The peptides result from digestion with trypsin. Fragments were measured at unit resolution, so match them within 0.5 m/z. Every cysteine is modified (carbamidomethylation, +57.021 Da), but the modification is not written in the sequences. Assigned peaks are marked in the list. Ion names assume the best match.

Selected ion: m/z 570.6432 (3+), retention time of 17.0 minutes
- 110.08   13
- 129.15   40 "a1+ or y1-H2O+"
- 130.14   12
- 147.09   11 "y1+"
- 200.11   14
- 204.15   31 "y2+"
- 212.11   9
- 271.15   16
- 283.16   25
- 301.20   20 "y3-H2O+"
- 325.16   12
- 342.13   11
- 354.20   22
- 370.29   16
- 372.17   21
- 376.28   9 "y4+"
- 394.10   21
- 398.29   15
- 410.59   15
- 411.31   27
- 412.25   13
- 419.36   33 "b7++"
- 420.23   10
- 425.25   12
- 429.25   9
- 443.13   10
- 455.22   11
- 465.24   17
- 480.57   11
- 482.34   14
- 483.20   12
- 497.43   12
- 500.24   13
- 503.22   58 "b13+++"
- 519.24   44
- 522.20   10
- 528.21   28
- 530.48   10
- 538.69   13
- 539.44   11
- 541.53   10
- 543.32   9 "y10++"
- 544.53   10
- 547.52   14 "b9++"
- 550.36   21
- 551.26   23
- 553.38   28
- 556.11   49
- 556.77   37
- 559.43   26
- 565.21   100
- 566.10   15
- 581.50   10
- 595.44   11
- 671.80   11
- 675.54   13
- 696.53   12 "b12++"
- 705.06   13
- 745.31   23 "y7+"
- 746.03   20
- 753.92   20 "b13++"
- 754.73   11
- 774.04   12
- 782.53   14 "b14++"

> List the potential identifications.
RVGRRPDQQLQGDGK - near certain

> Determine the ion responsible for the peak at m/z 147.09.
Assignment for m/z 147.09: y1+, i.e. the last residue (K), charge 1+.

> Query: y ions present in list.
y1, y2, y4, y7 and y10.

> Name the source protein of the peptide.
SERPINE1 mRNA-binding protein 1 (Serbp1, Q9CY58), residues 108 to 122.